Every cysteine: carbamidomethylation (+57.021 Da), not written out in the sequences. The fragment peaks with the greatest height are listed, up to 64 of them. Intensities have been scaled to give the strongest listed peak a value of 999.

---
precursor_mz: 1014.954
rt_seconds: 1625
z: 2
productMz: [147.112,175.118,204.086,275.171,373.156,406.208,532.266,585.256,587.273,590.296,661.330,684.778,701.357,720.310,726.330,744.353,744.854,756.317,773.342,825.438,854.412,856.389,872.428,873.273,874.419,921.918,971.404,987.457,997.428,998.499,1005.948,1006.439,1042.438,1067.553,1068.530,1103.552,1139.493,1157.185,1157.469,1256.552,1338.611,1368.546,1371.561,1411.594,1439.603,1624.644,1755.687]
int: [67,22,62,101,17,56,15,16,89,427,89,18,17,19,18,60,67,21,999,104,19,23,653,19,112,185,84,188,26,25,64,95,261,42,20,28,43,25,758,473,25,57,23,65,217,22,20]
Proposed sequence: ADSVREDPGDDPNAPSMGAK (confidence 99%)
Modifications: none | Chemical formula: C81H129N25O34S | Bond coverage: 10 of 19 | Residues whose order the peaks leave open: A1-D2, S3-E6, P8-D10, P12-N13, P15-S16, G18-A19
Peak labels:
mz,ion
147.11,y1 +K
275.17,y3 +GA
406.21,y4 +M
590.30,y6 +PS
661.33,y7 +A
872.43,y9 +PN
987.46,y10 +D
1256.55,y13 +PGD
1371.56,y14 +D
921.92,y18++
773.34,b7
1042.44,b10 +PGD
1157.47,b11 +D
1368.55,b13 +PN
684.78,b13++
1439.60,b14 +A
720.31,b14++
854.41,y9-H2O
756.32,b7-NH3
1005.95,precursor-H2O++
1006.44,precursor-NH3++
373.16,internal PSMG

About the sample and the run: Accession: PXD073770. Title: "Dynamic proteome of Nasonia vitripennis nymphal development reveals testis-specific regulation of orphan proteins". Source species: Nasonia vitripennis. Proteomic profiling of heads, legs and testes of Nasonia vitripennis males across four successive pupal stages (white, red-eyed white, bicolor, black nymph), with a focus on testis differentiation. Each tissue and stage was sampled as three independent pools of 64 wasps. Digestion protease: trypsin. Note that the instrument was Q Exactive HF.